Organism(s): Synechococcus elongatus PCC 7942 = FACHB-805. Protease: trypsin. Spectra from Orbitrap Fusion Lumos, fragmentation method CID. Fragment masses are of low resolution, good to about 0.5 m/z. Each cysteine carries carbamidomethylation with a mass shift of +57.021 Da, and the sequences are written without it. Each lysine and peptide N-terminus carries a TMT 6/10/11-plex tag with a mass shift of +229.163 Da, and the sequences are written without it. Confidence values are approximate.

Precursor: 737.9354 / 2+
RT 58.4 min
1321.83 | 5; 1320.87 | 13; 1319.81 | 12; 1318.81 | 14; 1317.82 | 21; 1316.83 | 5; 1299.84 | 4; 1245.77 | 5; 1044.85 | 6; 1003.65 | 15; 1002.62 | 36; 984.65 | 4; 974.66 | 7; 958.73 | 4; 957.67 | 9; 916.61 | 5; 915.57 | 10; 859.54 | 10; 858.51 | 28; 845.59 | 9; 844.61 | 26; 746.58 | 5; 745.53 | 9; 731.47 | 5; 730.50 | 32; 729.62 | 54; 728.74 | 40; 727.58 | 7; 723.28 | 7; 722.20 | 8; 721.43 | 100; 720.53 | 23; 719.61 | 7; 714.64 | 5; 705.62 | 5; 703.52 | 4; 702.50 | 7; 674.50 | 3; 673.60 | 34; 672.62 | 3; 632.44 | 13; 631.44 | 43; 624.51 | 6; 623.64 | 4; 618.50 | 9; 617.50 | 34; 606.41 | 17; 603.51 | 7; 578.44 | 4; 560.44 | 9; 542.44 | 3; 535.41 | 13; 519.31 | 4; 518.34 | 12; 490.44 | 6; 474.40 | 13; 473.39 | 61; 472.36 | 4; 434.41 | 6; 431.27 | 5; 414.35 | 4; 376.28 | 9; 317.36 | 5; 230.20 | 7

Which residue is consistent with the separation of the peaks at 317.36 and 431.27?
They sit 113.91 apart, and that matches asparagine (N) (residue mass 114.04).

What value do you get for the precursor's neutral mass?
The m/z less the proton mass (1.00728), all multiplied by 2, is 1473.856 Da.

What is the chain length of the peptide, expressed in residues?
10 amino acid residues.

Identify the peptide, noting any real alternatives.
{"SNSLVQGSPK": 0.99}

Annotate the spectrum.
317.36: b1, 376.28: y1, 414.35: b2-NH3, 431.27: b2, 473.39: y2, 474.40: y2 isotope, 490.44: a3, 518.34: b3, 519.31: b3 isotope, 542.44: y3-H2O, 560.44: y3, 603.51: a4, 617.50: y4, 618.50: y4 isotope, 631.44: b4, 632.44: b4 isotope, 702.50: a5, 727.58: y5-H2O, 728.74: parent-H2O 2+, 745.53: y5, 746.58: y5 isotope, 844.61: y6, 845.59: y6 isotope, 858.51: b6, 859.54: b6 isotope, 915.57: b7, 916.61: b7 isotope, 957.67: y7, 958.73: y7 isotope, 974.66: a8, 984.65: b8-H2O, 1002.62: b8, 1003.65: b8 isotope

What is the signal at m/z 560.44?
The peak at m/z 560.44 belongs to y3, i.e. the last 3 residues (SPK), charge 1+.

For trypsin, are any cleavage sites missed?
Missed cleavages: none.

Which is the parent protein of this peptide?
YHS domain protein (Synpcc7942_1871, Q31M18), residues 70 to 79.

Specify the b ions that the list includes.
b1, b2, b3, b4, b6, b7 and b8.